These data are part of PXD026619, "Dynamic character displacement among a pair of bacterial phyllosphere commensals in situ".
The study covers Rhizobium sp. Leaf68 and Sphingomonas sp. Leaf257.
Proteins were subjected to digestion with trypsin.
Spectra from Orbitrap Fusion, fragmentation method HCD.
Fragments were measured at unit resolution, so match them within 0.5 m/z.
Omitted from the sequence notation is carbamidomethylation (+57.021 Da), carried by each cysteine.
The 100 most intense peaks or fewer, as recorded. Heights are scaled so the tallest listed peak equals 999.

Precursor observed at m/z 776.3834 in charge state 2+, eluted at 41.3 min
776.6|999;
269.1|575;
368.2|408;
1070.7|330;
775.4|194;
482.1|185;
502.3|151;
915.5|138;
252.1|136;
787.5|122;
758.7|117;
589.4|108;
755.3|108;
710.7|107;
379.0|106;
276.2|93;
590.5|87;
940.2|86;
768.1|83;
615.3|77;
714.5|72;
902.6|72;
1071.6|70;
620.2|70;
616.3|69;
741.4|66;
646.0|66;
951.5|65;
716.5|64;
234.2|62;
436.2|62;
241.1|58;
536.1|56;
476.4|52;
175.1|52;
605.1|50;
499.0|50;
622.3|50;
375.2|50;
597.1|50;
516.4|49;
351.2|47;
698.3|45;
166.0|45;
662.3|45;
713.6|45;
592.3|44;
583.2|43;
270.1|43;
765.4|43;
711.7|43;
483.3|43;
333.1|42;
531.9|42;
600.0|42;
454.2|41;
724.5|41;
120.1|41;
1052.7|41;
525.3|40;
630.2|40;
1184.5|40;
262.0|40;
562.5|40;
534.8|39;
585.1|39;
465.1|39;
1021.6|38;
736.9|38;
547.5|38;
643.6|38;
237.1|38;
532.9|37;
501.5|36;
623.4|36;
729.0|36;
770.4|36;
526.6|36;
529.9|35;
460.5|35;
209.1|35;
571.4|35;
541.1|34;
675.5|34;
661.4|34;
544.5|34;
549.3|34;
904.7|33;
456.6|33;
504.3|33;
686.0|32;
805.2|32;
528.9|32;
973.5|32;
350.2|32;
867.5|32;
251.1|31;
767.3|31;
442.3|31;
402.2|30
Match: MHVNPADATLPETR
Confidence in the match: 99%
Other candidates: none
PTMs: none
Elemental formula: C65H106N20O22S
Monoisotopic mass: 1550.7511 Da
Precursor mass error: +0.7 ppm
Intensity explained: 36%
Explained peaks:
175.1  y1
241.1  a2
251.1  b2-H2O
252.1  b2-NH3
269.1  b2
276.2  y2
350.2  b3-H2O
351.2  b3-NH3
368.2  b3
454.2  a4
465.1  b4-NH3
482.1  b4
483.3  b4+i
502.3  y4
615.3  y5
622.3  a6
716.5  y6
765.4  b7
787.5  y7
902.6  y8
973.5  y9
1052.7  y10-H2O
1070.7  y10
1071.6  y10+i